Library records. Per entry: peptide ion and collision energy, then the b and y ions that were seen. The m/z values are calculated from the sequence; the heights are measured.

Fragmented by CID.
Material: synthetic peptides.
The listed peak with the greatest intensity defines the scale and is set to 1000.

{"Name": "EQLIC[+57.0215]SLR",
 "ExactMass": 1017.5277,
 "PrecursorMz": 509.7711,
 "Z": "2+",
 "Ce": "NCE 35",
 "mass": [175.12, 258.11, 288.20, 371.19, 375.24, 381.22, 484.28, 535.27, 648.35, 761.43],
 "int": [40, 30, 50, 20, 230, 50, 30, 1000, 220, 130],
 "ann": ["y1", "b2", "y2", "b3", "y3", "y6²⁺", "b4", "y4", "y5", "y6"]}

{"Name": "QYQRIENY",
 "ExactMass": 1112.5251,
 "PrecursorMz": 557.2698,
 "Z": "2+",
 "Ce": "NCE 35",
 "mass": [182.08, 292.13, 296.12, 425.17, 466.73, 538.25, 689.37, 694.35, 818.42, 822.41],
 "int": [286, 143, 1000, 286, 857, 143, 428, 428, 714, 428],
 "ann": ["y1", "b2", "y2", "y3", "b7²⁺", "y4", "b5", "y5", "b6", "y6"]}

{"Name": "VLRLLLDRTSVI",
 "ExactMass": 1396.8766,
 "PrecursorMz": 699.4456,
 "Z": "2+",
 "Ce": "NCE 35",
 "mass": [213.16, 369.26, 482.34, 490.32, 540.85, 575.35, 584.36, 593.37, 595.43, 633.90, 649.91, 690.38, 708.51, 803.46, 823.54, 916.55, 1029.63],
 "int": [10, 100, 40, 140, 40, 830, 90, 250, 80, 130, 20, 100, 100, 160, 1000, 190, 260],
 "ann": ["b2", "b3", "b4", "b8²⁺", "b9²⁺", "y5", "b10²⁺", "y10²⁺", "b5", "b11²⁺", "y11²⁺", "y6", "b6", "y7", "b7", "y8", "y9"]}

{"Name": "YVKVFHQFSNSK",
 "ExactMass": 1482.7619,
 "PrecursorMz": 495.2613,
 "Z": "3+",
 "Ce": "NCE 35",
 "mass": [234.14, 263.14, 355.68, 387.72, 424.21, 435.22, 451.75, 490.30, 525.28, 547.27, 582.29, 611.32, 625.82, 637.37, 660.86, 669.34, 710.35, 774.43, 847.41, 994.47],
 "int": [20, 80, 20, 60, 50, 50, 110, 20, 10, 90, 150, 1000, 50, 20, 150, 40, 100, 90, 20, 20],
 "ann": ["y2", "b2", "y6²⁺", "b6²⁺", "y7²⁺", "y4", "b7²⁺", "b4", "b8²⁺", "y9²⁺", "y5", "y10²⁺", "b10²⁺", "b5", "y11²⁺", "b11²⁺", "y6", "b6", "y7", "y8"]}

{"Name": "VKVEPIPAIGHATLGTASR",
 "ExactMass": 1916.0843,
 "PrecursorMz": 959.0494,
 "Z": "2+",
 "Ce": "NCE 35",
 "mass": [456.28, 457.25, 485.76, 491.26, 542.30, 553.33, 577.82, 604.34, 626.34, 666.42, 682.89, 705.39, 713.92, 731.41, 763.47, 776.43, 795.93, 828.48, 834.51, 845.47, 871.99, 909.52, 913.48, 947.59, 970.51, 1004.61, 1083.59, 1141.67, 1154.63, 1212.71, 1251.68, 1313.76, 1364.76, 1426.84, 1461.82, 1590.86, 1689.93],
 "int": [40, 20, 10, 40, 10, 10, 10, 40, 190, 150, 10, 60, 40, 210, 20, 60, 80, 30, 20, 200, 10, 60, 100, 70, 240, 20, 80, 40, 40, 30, 1000, 30, 30, 30, 540, 40, 30],
 "ann": ["b4", "y9²⁺", "y10²⁺", "y5", "y11²⁺", "b5", "y12²⁺", "y6", "y13²⁺", "b6", "y14²⁺", "y7", "b14²⁺", "y15²⁺", "b7", "y8", "y16²⁺", "b17²⁺", "b8", "y17²⁺", "b18²⁺", "y18²⁺", "y9", "b9", "y10", "b10", "y11", "b11", "y12", "b12", "y13", "b13", "y14", "b14", "y15", "y16", "y17"]}

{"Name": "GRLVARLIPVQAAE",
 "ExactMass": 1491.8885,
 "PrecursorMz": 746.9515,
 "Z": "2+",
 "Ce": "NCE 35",
 "mass": [214.13, 327.21, 383.76, 418.19, 426.28, 440.30, 488.82, 497.32, 517.26, 534.31, 538.36, 583.85, 602.39, 614.31, 637.91, 640.39, 653.42, 673.42, 718.44, 727.40, 766.50, 840.48, 879.59, 996.58, 1067.62, 1075.71, 1166.69, 1279.77],
 "int": [38, 132, 57, 94, 94, 113, 57, 38, 38, 94, 132, 38, 453, 528, 377, 57, 113, 1000, 208, 113, 57, 19, 358, 38, 94, 38, 151, 396],
 "ann": ["b2", "b3", "b7²⁺", "y4", "b4", "b8²⁺", "b9²⁺", "b5", "y5", "y10²⁺", "b10²⁺", "y11²⁺", "b11²⁺", "y6", "b12²⁺", "y12²⁺", "b6", "b13²⁺", "y13²⁺", "y7", "b7", "y8", "b8", "y9", "y10", "b10", "y11", "y12"]}

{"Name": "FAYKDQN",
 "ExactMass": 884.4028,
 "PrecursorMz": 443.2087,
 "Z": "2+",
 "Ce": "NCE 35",
 "mass": [133.06, 219.11, 334.16, 369.67, 376.15, 377.18, 382.18, 504.24, 625.30, 667.30, 738.34, 753.36],
 "int": [20, 420, 30, 20, 20, 20, 50, 110, 20, 1000, 90, 110],
 "ann": ["y1", "b2", "y5²⁺", "y6²⁺", "y3", "b6²⁺", "b3", "y4", "b5", "y5", "y6", "b6"]}

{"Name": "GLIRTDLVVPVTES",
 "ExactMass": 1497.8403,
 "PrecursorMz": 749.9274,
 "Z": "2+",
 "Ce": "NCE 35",
 "mass": [336.14, 532.26, 532.83, 631.33, 632.88, 697.41, 721.42, 769.46, 868.53, 967.59, 1163.71, 1264.76],
 "int": [30, 740, 150, 180, 50, 90, 10, 10, 180, 1000, 70, 20],
 "ann": ["y3", "y5", "b10²⁺", "y6", "b12²⁺", "b13²⁺", "y13²⁺", "b7", "b8", "b9", "b11", "b12"]}

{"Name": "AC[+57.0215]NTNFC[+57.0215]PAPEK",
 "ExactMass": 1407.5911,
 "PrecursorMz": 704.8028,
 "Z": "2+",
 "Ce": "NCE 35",
 "mass": [232.08, 276.16, 346.12, 373.21, 444.25, 447.17, 532.25, 541.30, 561.21, 669.28, 708.28, 848.40, 868.31, 962.44, 965.36, 1036.40, 1063.49, 1133.45, 1177.53, 1262.49],
 "int": [100, 40, 70, 780, 80, 130, 30, 1000, 130, 180, 10, 320, 240, 280, 40, 440, 220, 30, 370, 120],
 "ann": ["b2", "y2", "b3", "y3", "y4", "b4", "y9²⁺", "y5", "b5", "y11²⁺", "b6", "y7", "b7", "y8", "b8", "b9", "y9", "b10", "y10", "b11"]}

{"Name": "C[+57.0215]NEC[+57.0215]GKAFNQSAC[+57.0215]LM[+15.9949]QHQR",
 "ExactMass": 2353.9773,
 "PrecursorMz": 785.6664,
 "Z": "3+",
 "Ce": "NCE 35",
 "mass": [275.08, 303.18, 358.17, 404.12, 410.66, 414.71, 440.24, 484.19, 494.73, 530.24, 541.21, 564.15, 568.30, 573.76, 605.24, 621.18, 637.79, 648.76, 684.28, 694.81, 715.33, 749.27, 764.29, 768.35, 803.86, 820.31, 820.83, 828.41, 867.91, 896.42, 958.38, 967.38, 976.44, 988.45, 1026.91, 1040.96, 1059.48, 1081.42, 1090.94, 1097.98, 1146.51, 1209.48, 1274.57, 1296.51, 1367.55, 1388.62],
 "int": [40, 40, 20, 60, 20, 10, 60, 10, 30, 40, 30, 40, 60, 30, 10, 40, 30, 40, 60, 60, 70, 130, 1000, 390, 70, 20, 10, 60, 20, 100, 20, 50, 110, 80, 60, 70, 70, 20, 80, 20, 40, 20, 20, 10, 10, 10],
 "ann": ["b2", "y2", "y5²⁺", "b3", "b7²⁺", "y6²⁺", "y3", "b8²⁺", "y7²⁺", "y8²⁺", "b9²⁺", "b4", "y4", "y9²⁺", "b10²⁺", "b5", "y10²⁺", "b11²⁺", "b12²⁺", "y11²⁺", "y5", "b6", "b13²⁺", "y12²⁺", "y13²⁺", "b7", "b14²⁺", "y6", "y14²⁺", "y15²⁺", "b16²⁺", "b8", "y16²⁺", "y7", "b17²⁺", "y17²⁺", "y8", "b9", "b18²⁺", "y18²⁺", "y9", "b10", "y10", "b11", "b12", "y11"]}

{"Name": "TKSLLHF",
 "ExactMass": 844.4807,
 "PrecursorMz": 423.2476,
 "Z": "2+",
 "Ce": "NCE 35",
 "mass": [166.09, 230.15, 303.15, 317.18, 340.71, 372.72, 416.23, 430.27, 529.31, 543.35, 616.35, 680.41],
 "int": [60, 230, 140, 40, 340, 110, 120, 10, 80, 70, 1000, 90],
 "ann": ["y1", "b2", "y2", "b3", "b6²⁺", "y6²⁺", "y3", "b4", "y4", "b5", "y5", "b6"]}

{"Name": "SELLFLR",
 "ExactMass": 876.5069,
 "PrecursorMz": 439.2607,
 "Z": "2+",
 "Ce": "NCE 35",
 "mass": [175.12, 217.08, 288.20, 330.17, 331.22, 395.74, 435.27, 548.36, 590.32, 661.44, 703.40],
 "int": [130, 650, 120, 520, 140, 20, 210, 550, 60, 1000, 40],
 "ann": ["y1", "b2", "y2", "b3", "y5²⁺", "y6²⁺", "y3", "y4", "b5", "y5", "b6"]}